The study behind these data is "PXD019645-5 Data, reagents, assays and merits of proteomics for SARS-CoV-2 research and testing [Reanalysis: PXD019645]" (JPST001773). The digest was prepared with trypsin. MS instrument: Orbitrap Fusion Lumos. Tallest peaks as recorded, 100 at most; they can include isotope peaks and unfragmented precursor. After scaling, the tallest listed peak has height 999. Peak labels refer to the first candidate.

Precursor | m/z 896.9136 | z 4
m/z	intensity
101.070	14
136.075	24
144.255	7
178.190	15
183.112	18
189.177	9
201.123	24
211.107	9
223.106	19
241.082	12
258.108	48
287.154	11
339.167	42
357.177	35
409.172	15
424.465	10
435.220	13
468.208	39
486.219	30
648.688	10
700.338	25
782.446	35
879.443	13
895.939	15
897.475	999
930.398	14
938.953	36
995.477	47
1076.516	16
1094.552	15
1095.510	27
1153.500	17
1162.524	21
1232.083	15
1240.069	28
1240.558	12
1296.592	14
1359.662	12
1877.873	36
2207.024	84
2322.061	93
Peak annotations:
| m/z | ion |
|---|---|
| 435.22 | y4 |
| 700.34 | y6 +HQ |
| 995.48 | y9 +ASH |
| 1094.55 | y10 +V |
| 1359.66 | y12 +HQ |
| 938.95 | y17^2+ |
| 2207.02 | y20 +GC(cam)L |
| 2322.06 | y21 +D |
| 1296.59 | y24^2+ +NGV |
| 357.18 | b3 +EVQ |
| 486.22 | b4 +E |
| 1076.52 | y10-H2O |
| 1095.51 | y20-NH3^2+ |
| 211.11 | b2-H2O |
| 339.17 | b3-H2O |
| 468.21 | b4-H2O |
| 201.12 | a2 |
| 258.11 | internal QE |
| 409.17 | internal SASY |
| 101.07 | Q immonium |
| 136.08 | Y immonium |
Putative peptide: EVQEVSASYNGVDGC(cam)LSSTLEHQVASHHQSSNK
Probability: 90%
Mods: carbamidomethylation on C15 | Chemical formula: C147H230N46O57S | Precursor mass error: +0.5 ppm | Intensity explained: 33% | Bond coverage: 11 of 32 | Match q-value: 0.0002 | Observed mass: 3583.625 Da | Residues the ladder does not order: E1-Q3, V5-Y9, N10-V12, G14-L16, S17-E21, H22-Q23, A25-H27, H28-Q29, S30-K33